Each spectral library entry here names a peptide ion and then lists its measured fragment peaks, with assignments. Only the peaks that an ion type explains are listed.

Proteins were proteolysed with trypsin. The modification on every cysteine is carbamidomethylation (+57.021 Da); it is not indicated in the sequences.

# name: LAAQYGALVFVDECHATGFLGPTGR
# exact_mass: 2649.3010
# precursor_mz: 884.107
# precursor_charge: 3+
#m/z|rel. int.|Annotation
175.1208|13|y1
185.1304|21|b2
384.2171|46|b4
405.2143|23|YGAL internal
487.2558|40|y5
547.2914|25|b5
604.2983|29|b6
804.4474|29|y8
882.4072|58|y16(2+)
905.5015|42|y9
931.9481|29|y17(2+)
976.5049|42|y10
1113.5754|46|y11
1233.6046|21|y23(2+)
1402.6329|46|y13
1517.7017|46|y14
1616.7333|21|y15
2104.0234|94|y20
2267.0854|100|y21
$$$$
Chance of being right: 99%

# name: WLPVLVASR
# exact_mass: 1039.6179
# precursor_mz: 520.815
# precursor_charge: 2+
#m/z|rel. int.|Annotation
169.1333|4|PV-CO internal
197.1293|4|PV internal
272.1758|29|a2
300.1695|17|b2
310.2115|3|LPV internal
333.1862|3|y3
371.2336|30|y7(2+)
409.2758|1|PVLV internal
432.2545|7|y4
496.2851|1|b4
512.3008|3|precursor-NH3(2+)
528.3149|1|y5-NH3
545.3371|24|y5
644.4128|8|y6
724.4354|2|y7-NH3
741.4618|100|y7
854.5316|2|y8
$$$$
Chance of being right: 99%